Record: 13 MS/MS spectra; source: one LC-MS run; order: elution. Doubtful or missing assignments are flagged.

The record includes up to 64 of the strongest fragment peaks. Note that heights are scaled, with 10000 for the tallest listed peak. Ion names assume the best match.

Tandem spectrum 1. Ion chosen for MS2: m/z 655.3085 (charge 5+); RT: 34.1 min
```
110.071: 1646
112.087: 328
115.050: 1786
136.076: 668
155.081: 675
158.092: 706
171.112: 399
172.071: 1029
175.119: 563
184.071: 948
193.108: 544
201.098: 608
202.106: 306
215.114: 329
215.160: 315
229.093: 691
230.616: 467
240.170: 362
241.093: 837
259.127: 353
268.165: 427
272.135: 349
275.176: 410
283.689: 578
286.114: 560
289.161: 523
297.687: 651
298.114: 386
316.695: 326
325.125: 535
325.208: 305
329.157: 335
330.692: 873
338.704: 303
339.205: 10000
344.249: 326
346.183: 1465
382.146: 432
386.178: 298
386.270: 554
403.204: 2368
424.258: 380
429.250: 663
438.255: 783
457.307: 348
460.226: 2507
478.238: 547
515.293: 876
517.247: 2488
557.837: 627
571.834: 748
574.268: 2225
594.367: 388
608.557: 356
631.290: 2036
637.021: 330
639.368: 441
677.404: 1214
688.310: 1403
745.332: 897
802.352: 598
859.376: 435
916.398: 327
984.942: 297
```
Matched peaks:
| m/z | ion |
|---|---|
| 175.119 | y1 +R |
| 289.161 | y3 +GG |
| 346.183 | y4 +G |
| 403.204 | y5 +G |
| 202.106 | y5++ |
| 460.226 | y6 +G |
| 230.616 | y6++ |
| 517.247 | y7 +G |
| 259.127 | y7++ |
| 574.268 | y8 +G |
| 631.290 | y9 +G |
| 688.310 | y10 +G |
| 745.332 | y11 +G |
| 802.352 | y12 +G |
| 859.376 | y13 +G |
| 916.398 | y14 +G |
| 386.270 | b1 +[TMT6plex]-R |
| 457.307 | b2 +A |
| 594.367 | b3 +H |
| 297.687 | b3++ |
| 158.092 | y1-NH3 |
| 215.114 | y2-NH3 |
| 272.135 | y3-NH3 |
| 329.157 | y4-NH3 |
| 386.178 | y5-NH3 |
| 677.404 | b4-H3PO4 |
| 339.205 | b4-H3PO4++ |
| 438.255 | b6-H3PO4++ |
| 478.238 | b6-H2O++ |
| 515.293 | b8-H3PO4++ |
| 571.834 | b9-H3PO4++ |
| 115.050 | internal GG |
| 155.081 | internal PG |
| 171.112 | internal GI |
| 172.071 | internal GGG |
| 229.093 | internal GGGG |
| 268.165 | internal PGI |
| 110.071 | imm H |
| 112.087 | imm R-NH3 |
| 136.076 | imm Y |
ID: [TMT6plex]-RAHT[Phospho]PTPGIYM[Oxidation]GRPTHSGGGGGGGGGGGGGGGGR, 95%

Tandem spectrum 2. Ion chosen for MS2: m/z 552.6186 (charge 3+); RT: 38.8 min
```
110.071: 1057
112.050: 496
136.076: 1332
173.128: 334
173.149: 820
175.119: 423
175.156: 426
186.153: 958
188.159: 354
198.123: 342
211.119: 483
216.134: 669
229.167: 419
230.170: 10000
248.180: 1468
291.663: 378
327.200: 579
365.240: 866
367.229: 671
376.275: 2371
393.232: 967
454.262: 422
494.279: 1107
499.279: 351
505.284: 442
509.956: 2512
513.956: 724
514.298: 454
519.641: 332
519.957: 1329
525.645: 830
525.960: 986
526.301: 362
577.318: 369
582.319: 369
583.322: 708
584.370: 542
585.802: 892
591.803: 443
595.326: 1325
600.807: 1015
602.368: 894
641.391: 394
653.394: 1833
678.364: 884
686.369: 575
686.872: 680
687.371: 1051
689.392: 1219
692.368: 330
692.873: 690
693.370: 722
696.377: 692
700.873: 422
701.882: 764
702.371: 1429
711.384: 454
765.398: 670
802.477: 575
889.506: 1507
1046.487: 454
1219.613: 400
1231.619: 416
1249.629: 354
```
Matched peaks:
| m/z | ion |
|---|---|
| 376.275 | y1 +K[TMT6plex] |
| 393.232 | b1 +[TMT6plex]-Y |
| 494.279 | b2 +T |
| 595.326 | b3 +T |
| 696.377 | b4 +T |
| 583.322 | y9-H3PO4++ |
| 577.318 | b3-H2O |
| 678.364 | b4-H2O |
| 765.398 | b5-H3PO4 |
| 591.803 | b9-H3PO4++ |
| 365.240 | a1 |
| 519.957 | precursor-H3PO4+++ |
| 136.076 | imm Y |
| 230.170 | intact tag |
ID: [TMT6plex]-YTTTS[Phospho]SSSRK[TMT6plex], 35%; [TMT6plex]-YTTTSSS[Phospho]SRK[TMT6plex], 25%; [TMT6plex]-YTTTSS[Phospho]SSRK[TMT6plex], 20%; [TMT6plex]-YTTTSSSS[Phospho]RK[TMT6plex], 15%
Too few site-determining ions to place the modification firmly.

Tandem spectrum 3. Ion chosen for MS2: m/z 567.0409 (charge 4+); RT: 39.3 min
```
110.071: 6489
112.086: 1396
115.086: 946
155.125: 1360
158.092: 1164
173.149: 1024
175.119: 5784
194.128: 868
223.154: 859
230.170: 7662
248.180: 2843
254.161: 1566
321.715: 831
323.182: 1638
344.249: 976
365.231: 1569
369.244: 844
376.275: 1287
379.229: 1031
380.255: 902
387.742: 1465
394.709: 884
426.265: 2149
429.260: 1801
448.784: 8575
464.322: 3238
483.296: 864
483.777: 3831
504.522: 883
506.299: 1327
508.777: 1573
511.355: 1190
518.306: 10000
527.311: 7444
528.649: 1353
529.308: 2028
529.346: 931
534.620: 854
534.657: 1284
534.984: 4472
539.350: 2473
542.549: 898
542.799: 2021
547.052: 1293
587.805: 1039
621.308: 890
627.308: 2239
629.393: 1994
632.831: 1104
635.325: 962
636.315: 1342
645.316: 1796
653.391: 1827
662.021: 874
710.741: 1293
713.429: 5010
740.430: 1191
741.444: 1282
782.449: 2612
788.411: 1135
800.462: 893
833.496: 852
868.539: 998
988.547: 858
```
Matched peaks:
| m/z | ion |
|---|---|
| 175.119 | y1 +R |
| 380.255 | y4++ +LNK[TMT6plex] |
| 448.784 | y5++ +H |
| 506.299 | y6++ +D |
| 379.229 | b5++ |
| 158.092 | y1-NH3 |
| 629.393 | y3-NH3 |
| 426.265 | b2-NH3 |
| 539.350 | b3-NH3 |
| 653.391 | b4-NH3 |
| 740.430 | b5-NH3 |
| 636.315 | b10-H3PO4++ |
| 542.549 | precursor-H3PO4++++ |
| 110.071 | imm H |
| 112.086 | imm R-NH3 |
| 230.170 | intact tag |
| 542.799 | precursor-H3PO4++++ isotope |
ID: [TMT6plex]-RGLNSQSS[Phospho]DDHLNK[TMT6plex]R, 50%; [TMT6plex]-RGLNSQS[Phospho]SDDHLNK[TMT6plex]R, 35%
Too few site-determining ions to place the modification firmly.

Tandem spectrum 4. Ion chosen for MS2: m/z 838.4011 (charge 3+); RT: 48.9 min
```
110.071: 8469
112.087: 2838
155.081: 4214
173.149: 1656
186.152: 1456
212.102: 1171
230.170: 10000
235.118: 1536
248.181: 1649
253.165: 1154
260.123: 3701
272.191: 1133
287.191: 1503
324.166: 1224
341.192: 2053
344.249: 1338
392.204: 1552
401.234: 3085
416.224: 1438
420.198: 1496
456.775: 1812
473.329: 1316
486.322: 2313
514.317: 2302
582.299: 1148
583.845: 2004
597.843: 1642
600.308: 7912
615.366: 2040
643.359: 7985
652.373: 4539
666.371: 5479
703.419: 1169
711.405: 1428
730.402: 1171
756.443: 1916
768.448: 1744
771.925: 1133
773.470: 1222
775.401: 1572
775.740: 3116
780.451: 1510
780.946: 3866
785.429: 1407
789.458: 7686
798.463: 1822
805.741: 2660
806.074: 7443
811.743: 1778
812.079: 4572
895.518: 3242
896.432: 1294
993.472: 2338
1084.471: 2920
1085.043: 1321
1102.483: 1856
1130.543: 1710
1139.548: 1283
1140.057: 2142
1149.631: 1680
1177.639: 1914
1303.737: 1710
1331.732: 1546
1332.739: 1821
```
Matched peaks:
| m/z | ion |
|---|---|
| 260.123 | y3 +PGS |
| 416.224 | y4 +R |
| 600.308 | y6 +PS |
| 287.191 | b1 +[TMT6plex]-G |
| 401.234 | b2 +N |
| 514.317 | b3 +L |
| 643.359 | b4 +E |
| 756.443 | b5 +L |
| 456.775 | b6++ +R |
| 597.843 | b10++ |
| 1331.732 | b11 +H |
| 666.371 | b11++ |
| 582.299 | y6-H2O |
| 1084.471 | y11-H3PO4 |
| 895.518 | b6-NH3 |
| 1177.639 | b10-NH3 |
| 486.322 | a3 |
| 615.366 | a4 |
| 1303.737 | a11 |
| 805.741 | precursor-H3PO4+++ |
| 212.102 | internal PGG |
| 341.192 | internal PSR |
| 420.198 | internal PGGAH |
| 110.071 | imm H |
| 112.087 | imm R-NH3 |
| 230.170 | intact tag |
| 806.074 | precursor-H3PO4+++ isotope |
| 1332.739 | b11 isotope |
ID: [TMT6plex]-GNLELRPGGAHPGTC[Carbamidomethyl]S[Phospho]PSRPGS, 95%

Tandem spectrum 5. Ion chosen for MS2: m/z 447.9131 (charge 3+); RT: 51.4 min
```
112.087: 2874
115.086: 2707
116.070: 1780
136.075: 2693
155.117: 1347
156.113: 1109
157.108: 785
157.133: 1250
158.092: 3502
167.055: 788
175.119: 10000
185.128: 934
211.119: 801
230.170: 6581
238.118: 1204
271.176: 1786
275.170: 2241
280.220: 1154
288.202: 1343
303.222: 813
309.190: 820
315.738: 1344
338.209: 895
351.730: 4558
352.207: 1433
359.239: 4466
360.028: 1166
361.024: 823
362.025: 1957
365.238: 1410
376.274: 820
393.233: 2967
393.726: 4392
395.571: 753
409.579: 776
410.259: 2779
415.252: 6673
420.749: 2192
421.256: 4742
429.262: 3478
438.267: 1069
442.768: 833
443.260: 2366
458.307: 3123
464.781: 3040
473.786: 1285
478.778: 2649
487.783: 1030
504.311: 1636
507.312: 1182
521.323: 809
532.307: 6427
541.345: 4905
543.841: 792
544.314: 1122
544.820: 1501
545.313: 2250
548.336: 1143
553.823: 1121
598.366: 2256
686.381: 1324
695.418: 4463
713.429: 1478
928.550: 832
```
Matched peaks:
| m/z | ion |
|---|---|
| 175.119 | y1 +R |
| 288.202 | y2 +L |
| 359.239 | y3 +A |
| 458.307 | y4 +V |
| 393.233 | b1 +[TMT6plex]-Y |
| 275.170 | b2++ +R |
| 352.207 | b4++ +PG |
| 157.108 | y1-H2O |
| 158.092 | y1-NH3 |
| 271.176 | y2-NH3 |
| 541.345 | y5-H3PO4 |
| 598.366 | y6-H3PO4 |
| 695.418 | y7-H3PO4 |
| 532.307 | b2-NH3 |
| 686.381 | b4-NH3 |
| 393.726 | b5-H3PO4++ |
| 443.260 | b6-H3PO4++ |
| 478.778 | b7-H3PO4++ |
| 365.238 | a1 |
| 415.252 | precursor-H3PO4+++ |
| 157.133 | internal AL-CO |
| 185.128 | internal AL |
| 112.087 | imm R-NH3 |
| 136.075 | imm Y |
| 230.170 | intact tag |
ID: [TMT6plex]-YRPGT[Phospho]VALR, 99%

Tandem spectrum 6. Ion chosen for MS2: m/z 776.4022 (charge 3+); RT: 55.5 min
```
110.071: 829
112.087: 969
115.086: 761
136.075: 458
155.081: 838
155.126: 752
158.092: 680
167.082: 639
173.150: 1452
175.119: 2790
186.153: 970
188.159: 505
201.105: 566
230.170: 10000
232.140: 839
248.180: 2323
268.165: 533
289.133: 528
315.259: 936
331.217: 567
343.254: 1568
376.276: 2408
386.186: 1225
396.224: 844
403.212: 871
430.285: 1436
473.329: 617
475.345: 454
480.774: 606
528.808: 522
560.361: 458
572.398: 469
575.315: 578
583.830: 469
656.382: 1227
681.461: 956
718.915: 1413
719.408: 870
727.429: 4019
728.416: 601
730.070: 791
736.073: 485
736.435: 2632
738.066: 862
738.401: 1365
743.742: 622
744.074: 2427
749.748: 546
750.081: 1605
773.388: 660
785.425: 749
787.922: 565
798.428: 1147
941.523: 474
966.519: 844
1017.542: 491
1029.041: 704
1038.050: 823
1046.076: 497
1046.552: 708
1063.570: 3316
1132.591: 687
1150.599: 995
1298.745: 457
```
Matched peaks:
| m/z | ion |
|---|---|
| 175.119 | y1 +R |
| 403.212 | y3 +PM |
| 798.428 | y7 |
| 966.519 | y9 +PA |
| 1063.570 | y10 +P |
| 343.254 | b1 +[TMT6plex]-I |
| 430.285 | b2 +S |
| 656.382 | b4 +PE |
| 785.425 | b5 +E |
| 941.523 | b6 +R |
| 158.092 | y1-NH3 |
| 289.133 | y2-NH3 |
| 386.186 | y3-NH3 |
| 1046.552 | y10-NH3 |
| 1132.591 | y11-H3PO4 |
| 583.830 | b8-H3PO4++ |
| 315.259 | a1 |
| 743.742 | precursor-H3PO4+++ |
| 268.165 | internal PGL |
| 396.224 | internal PGLQ |
| 112.087 | imm R-NH3 |
| 230.170 | intact tag |
ID: [TMT6plex]-ISPEERRS[Phospho]PPAPGLQPMR, 99%

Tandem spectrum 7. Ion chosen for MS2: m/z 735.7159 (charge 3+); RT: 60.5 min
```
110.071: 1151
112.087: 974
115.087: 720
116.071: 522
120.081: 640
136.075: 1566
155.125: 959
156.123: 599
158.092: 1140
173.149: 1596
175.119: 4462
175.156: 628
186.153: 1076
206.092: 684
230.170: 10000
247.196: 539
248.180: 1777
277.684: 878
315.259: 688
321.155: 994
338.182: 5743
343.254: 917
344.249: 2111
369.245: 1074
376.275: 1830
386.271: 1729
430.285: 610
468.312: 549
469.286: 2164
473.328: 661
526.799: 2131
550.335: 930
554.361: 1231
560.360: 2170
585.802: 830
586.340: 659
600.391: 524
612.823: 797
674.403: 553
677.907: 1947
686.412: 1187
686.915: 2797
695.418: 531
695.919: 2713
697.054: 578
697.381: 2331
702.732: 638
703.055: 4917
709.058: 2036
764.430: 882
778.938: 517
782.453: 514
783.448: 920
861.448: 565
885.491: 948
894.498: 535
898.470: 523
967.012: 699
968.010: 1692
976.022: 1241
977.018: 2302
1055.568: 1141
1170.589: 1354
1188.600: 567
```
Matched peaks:
| m/z | ion |
|---|---|
| 175.119 | y1 +R |
| 338.182 | y2 +Y |
| 469.286 | y5++ +K[TMT6plex]IE |
| 526.799 | y6++ +D |
| 612.823 | y8++ +GD |
| 386.271 | b1 +[TMT6plex]-R |
| 158.092 | y1-NH3 |
| 321.155 | y2-NH3 |
| 468.312 | b2-NH3 |
| 554.361 | b3-H3PO4 |
| 277.684 | b3-H3PO4++ |
| 1055.568 | b8-H3PO4 |
| 1170.589 | b9-H3PO4 |
| 585.802 | b9-H3PO4++ |
| 764.430 | b10-H3PO4++ |
| 861.448 | b11-NH3++ |
| 885.491 | b12-H3PO4++ |
| 703.055 | precursor-H3PO4+++ |
| 600.391 | internal K[TMT6plex]IE |
| 112.087 | imm R-NH3 |
| 136.075 | imm Y |
| 230.170 | intact tag |
ID: [TMT6plex]-RVS[Phospho]ISEGDDK[TMT6plex]IEYR, 95%

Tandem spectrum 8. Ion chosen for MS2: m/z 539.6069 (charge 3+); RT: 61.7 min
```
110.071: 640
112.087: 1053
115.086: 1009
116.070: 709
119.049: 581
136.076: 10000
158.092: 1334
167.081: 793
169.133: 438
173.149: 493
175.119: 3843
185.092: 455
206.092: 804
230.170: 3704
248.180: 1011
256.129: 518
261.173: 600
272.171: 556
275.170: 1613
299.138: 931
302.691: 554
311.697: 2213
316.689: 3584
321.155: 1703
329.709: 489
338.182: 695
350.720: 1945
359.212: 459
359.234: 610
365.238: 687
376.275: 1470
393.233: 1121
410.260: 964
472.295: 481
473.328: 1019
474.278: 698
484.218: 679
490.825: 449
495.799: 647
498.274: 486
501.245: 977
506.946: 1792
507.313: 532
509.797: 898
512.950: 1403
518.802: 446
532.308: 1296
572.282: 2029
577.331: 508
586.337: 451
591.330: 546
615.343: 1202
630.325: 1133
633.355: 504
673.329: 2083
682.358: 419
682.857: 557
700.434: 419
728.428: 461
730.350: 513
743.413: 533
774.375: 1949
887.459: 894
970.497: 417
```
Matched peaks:
| m/z | ion |
|---|---|
| 175.119 | y1 +R |
| 338.182 | y2 +Y |
| 501.245 | y3 +Y |
| 572.282 | y4 +A |
| 673.329 | y5 +T |
| 774.375 | y6 +T |
| 887.459 | y7 +I |
| 393.233 | b1 +[TMT6plex]-Y |
| 275.170 | b2++ +R |
| 730.350 | b3 +T[Phospho] |
| 158.092 | y1-NH3 |
| 321.155 | y2-NH3 |
| 484.218 | y3-NH3 |
| 970.497 | y8-H3PO4 |
| 532.308 | b2-NH3 |
| 316.689 | b3-H3PO4++ |
| 474.278 | b6-H3PO4++ |
| 509.797 | b7-H3PO4++ |
| 591.330 | b8-H3PO4++ |
| 365.238 | a1 |
| 506.946 | precursor-H3PO4+++ |
| 112.087 | imm R-NH3 |
| 136.076 | imm Y |
| 230.170 | intact tag |
ID: [TMT6plex]-YRT[Phospho]ITTAYYR, 99%

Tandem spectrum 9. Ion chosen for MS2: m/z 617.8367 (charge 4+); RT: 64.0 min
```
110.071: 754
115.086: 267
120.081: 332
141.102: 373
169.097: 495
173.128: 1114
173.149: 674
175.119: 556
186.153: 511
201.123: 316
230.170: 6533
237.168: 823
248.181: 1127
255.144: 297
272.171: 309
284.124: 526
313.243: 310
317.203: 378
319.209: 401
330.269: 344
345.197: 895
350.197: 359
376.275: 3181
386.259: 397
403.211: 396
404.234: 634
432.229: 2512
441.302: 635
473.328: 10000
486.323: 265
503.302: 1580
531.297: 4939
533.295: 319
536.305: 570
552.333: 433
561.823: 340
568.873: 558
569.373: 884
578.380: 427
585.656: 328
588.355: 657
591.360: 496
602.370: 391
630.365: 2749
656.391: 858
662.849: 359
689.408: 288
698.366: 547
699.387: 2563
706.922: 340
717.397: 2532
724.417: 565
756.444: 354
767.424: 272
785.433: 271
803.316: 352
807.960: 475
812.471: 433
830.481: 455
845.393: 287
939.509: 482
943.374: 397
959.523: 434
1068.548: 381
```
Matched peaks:
| m/z | ion |
|---|---|
| 376.275 | y1 +K[TMT6plex] |
| 473.328 | y2 +P |
| 237.168 | y2++ |
| 588.355 | y3 +D |
| 756.444 | y5 +PA |
| 345.197 | b1 +[TMT6plex]-D |
| 432.229 | b2 +S |
| 531.297 | b3 +V |
| 630.365 | b4 +V |
| 717.397 | b5 +S |
| 830.481 | b6 +L |
| 959.523 | b7 +E |
| 699.387 | b5-H2O |
| 812.471 | b6-H2O |
| 807.960 | b11-H3PO4++ |
| 317.203 | a1 |
| 404.234 | a2 |
| 503.302 | a3 |
| 602.370 | a4 |
| 141.102 | internal PA-CO |
| 169.097 | internal PA |
| 173.128 | internal SL-CO |
| 201.123 | internal SL |
| 284.124 | internal PAD |
| 486.323 | internal QK[TMT6plex] |
| 230.170 | intact tag |
ID: [TMT6plex]-DSVVSLESQK[TMT6plex]T[Phospho]PADPK[TMT6plex], 75%; [TMT6plex]-DSVVSLES[Phospho]QK[TMT6plex]TPADPK[TMT6plex], 25%
Too few site-determining ions to place the modification firmly.

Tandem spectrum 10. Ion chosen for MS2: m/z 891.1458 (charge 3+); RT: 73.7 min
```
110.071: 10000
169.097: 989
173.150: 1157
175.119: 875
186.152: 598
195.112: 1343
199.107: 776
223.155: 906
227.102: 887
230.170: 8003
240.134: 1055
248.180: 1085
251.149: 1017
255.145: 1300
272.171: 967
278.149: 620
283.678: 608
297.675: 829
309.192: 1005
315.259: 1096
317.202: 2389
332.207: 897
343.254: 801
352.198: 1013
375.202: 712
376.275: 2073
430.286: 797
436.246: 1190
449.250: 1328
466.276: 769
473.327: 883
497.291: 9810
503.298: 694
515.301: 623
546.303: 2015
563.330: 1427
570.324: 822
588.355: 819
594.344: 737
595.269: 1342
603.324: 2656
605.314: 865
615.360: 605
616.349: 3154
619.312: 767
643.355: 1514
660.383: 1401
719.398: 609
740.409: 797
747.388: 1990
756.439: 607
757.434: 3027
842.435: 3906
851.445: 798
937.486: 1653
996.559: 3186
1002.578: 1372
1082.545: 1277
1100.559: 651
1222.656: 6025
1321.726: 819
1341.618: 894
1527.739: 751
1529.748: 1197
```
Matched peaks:
| m/z | ion |
|---|---|
| 175.119 | y1 +R |
| 272.171 | y2 +P |
| 466.276 | y4 +PP |
| 563.330 | y5 +P |
| 660.383 | y6 +P |
| 757.434 | y7 +P |
| 996.559 | y10 +PAA |
| 1222.656 | y12 +PE |
| 1321.726 | y13 +V |
| 317.202 | b1 +[TMT6plex]-S |
| 595.269 | b3 +PT[Phospho] |
| 1100.559 | b8 |
| 619.312 | b9++ +H |
| 255.145 | y2-NH3 |
| 352.198 | y3-NH3 |
| 449.250 | y4-NH3 |
| 546.303 | y5-NH3 |
| 643.355 | y6-NH3 |
| 740.409 | y7-NH3 |
| 603.324 | y12-NH3++ |
| 497.291 | b3-H3PO4 |
| 594.344 | b4-H3PO4 |
| 1002.578 | b8-H3PO4 |
| 1082.545 | b8-H2O |
| 570.324 | b9-H3PO4++ |
| 169.097 | internal PA |
| 195.112 | internal PP |
| 199.107 | internal PT |
| 223.155 | internal LH-CO |
| 227.102 | internal PE |
| 240.134 | internal PAA |
| 251.149 | internal LH |
| 110.071 | imm H |
| 230.170 | intact tag |
ID: [TMT6plex]-SPT[Phospho]PPPTLHLVPEPAAPPPPPPR, 95%

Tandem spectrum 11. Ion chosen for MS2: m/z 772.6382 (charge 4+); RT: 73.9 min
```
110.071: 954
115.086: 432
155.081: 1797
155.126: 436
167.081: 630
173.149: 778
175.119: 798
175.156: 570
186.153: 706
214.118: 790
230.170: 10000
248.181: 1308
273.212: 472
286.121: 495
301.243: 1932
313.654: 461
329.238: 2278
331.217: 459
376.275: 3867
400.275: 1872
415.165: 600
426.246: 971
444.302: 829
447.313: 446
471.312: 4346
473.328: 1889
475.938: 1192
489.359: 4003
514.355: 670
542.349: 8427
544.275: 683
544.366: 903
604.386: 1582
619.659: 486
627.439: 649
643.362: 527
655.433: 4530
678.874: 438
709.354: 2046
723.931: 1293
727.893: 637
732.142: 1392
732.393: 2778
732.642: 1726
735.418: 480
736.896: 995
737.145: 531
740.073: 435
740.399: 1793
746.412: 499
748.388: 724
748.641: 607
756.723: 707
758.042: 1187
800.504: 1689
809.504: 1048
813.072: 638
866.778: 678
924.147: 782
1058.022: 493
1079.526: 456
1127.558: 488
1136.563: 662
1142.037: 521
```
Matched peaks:
| m/z | ion |
|---|---|
| 376.275 | y1 +K[TMT6plex] |
| 489.359 | y2 +I |
| 604.386 | y3 +D |
| 746.412 | y10++ |
| 329.238 | b1 +[TMT6plex]-V |
| 400.275 | b2 +A |
| 471.312 | b3 +A |
| 542.349 | b4 +A |
| 655.433 | b5 +L |
| 809.504 | b7 +PG |
| 301.243 | a1 |
| 514.355 | a4 |
| 627.439 | a5 |
| 214.118 | internal AAA |
| 230.170 | intact tag |
ID: [TMT6plex]-VAAALPGM[Oxidation]EST[Phospho]QDRSREDMIDIK[TMT6plex], 55%; [TMT6plex]-VAAALPGMES[Phospho]TQDRSREDM[Oxidation]IDIK[TMT6plex], 15%; [TMT6plex]-VAAALPGMESTQDRS[Phospho]REDM[Oxidation]IDIK[TMT6plex], 10%; [TMT6plex]-VAAALPGMEST[Phospho]QDRSREDM[Oxidation]IDIK[TMT6plex], 10%
Too few site-determining ions to place the modification firmly.

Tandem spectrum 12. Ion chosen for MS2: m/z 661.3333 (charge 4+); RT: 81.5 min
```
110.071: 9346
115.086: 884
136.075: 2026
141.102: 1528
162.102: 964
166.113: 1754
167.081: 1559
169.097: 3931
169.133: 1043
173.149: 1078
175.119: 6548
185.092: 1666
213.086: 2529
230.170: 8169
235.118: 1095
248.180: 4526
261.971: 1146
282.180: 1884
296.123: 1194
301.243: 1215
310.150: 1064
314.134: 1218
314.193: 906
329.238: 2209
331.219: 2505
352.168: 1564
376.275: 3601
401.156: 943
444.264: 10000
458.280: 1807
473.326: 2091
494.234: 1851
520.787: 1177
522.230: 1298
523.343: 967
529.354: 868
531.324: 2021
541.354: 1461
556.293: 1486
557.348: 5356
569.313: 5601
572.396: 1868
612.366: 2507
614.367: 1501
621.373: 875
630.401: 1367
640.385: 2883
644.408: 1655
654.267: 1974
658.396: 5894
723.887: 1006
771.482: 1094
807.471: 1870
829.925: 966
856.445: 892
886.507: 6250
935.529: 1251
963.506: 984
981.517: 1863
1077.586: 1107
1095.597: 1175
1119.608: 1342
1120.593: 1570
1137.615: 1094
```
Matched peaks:
| m/z | ion |
|---|---|
| 175.119 | y1 +R |
| 331.219 | y2 +R |
| 166.113 | y2++ |
| 329.238 | b1 +[TMT6plex]-V |
| 444.264 | b2 +D |
| 557.348 | b3 +L |
| 658.396 | b4 +T |
| 771.482 | b5 +L |
| 886.507 | b6 +D |
| 314.193 | y2-NH3 |
| 856.445 | y7-H3PO4 |
| 520.787 | y9-H3PO4++ |
| 1137.615 | y10-H3PO4 |
| 569.313 | y10-H3PO4++ |
| 723.887 | y13-H3PO4++ |
| 829.925 | y15-H3PO4++ |
| 640.385 | b4-H2O |
| 301.243 | a1 |
| 529.354 | a3 |
| 630.401 | a4 |
| 141.102 | internal PA-CO |
| 169.097 | internal PA |
| 185.092 | internal DP-CO |
| 213.086 | internal DP |
| 235.118 | internal HP |
| 282.180 | internal PAL |
| 296.123 | internal PDT-H2O |
| 310.150 | internal TAH |
| 314.134 | internal PDT |
| 522.230 | internal PDTAH |
| 110.071 | imm H |
| 230.170 | intact tag |
ID: [TMT6plex]-VDLTLDPDTAHPALMLS[Phospho]PDRR, 99%

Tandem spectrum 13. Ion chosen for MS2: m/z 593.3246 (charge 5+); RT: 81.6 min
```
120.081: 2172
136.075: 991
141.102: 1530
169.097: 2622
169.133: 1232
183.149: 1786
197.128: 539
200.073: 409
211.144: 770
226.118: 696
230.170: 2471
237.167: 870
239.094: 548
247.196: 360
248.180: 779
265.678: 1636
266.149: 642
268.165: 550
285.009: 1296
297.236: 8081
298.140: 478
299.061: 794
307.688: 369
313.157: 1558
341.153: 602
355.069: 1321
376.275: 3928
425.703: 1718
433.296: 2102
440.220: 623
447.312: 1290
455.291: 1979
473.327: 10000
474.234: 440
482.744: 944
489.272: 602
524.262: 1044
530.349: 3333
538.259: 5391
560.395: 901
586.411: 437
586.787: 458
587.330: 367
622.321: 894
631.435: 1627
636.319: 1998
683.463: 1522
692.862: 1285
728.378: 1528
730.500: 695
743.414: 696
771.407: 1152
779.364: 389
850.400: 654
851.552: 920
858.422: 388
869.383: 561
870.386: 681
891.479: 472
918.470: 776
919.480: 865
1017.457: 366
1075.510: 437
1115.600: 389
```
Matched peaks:
| m/z | ion |
|---|---|
| 376.275 | y1 +K[TMT6plex] |
| 473.327 | y2 +P |
| 237.167 | y2++ |
| 586.411 | y3 +L |
| 683.463 | y4 +P |
| 851.552 | y6 +PA |
| 779.364 | b4 |
| 850.400 | b5 +A |
| 425.703 | b5++ |
| 474.234 | b6++ +P |
| 1075.510 | b7 +Q |
| 538.259 | b7++ |
| 586.787 | b8++ +P |
| 636.319 | b9++ +V |
| 692.862 | b10++ +I |
| 728.378 | b11++ +A |
| 858.422 | b13++ +ME |
| 455.291 | b2-H3PO4 |
| 489.272 | b7-H3PO4++ |
| 587.330 | b9-H3PO4++ |
| 622.321 | a3 |
| 141.102 | internal AP-CO |
| 169.097 | internal AP |
| 169.133 | internal PV-CO |
| 183.149 | internal PL-CO |
| 197.128 | internal PV |
| 211.144 | internal PL |
| 226.118 | internal PQ |
| 266.149 | internal PAP |
| 268.165 | internal PAV |
| 298.140 | internal PEA |
| 230.170 | intact tag |
ID: [TMT6plex]-RS[Phospho]PEAPQPVIAMEEPAVPAPLPK[TMT6plex], 99%

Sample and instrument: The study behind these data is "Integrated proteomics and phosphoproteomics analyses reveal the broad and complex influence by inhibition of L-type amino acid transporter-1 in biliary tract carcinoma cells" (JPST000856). The analysed material came from Homo sapiens. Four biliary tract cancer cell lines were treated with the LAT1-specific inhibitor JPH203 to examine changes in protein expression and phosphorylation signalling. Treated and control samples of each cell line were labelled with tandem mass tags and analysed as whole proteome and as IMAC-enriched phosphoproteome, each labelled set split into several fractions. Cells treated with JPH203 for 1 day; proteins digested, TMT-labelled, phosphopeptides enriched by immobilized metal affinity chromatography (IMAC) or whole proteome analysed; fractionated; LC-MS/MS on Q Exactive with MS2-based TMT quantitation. Sample conditions: strain: HuCCT1; material: biliary tract cancer cells; extract: IMAC phosphopeptide enrichment. The proteins had been digested by trypsin. MS/MS acquired on Q Exactive.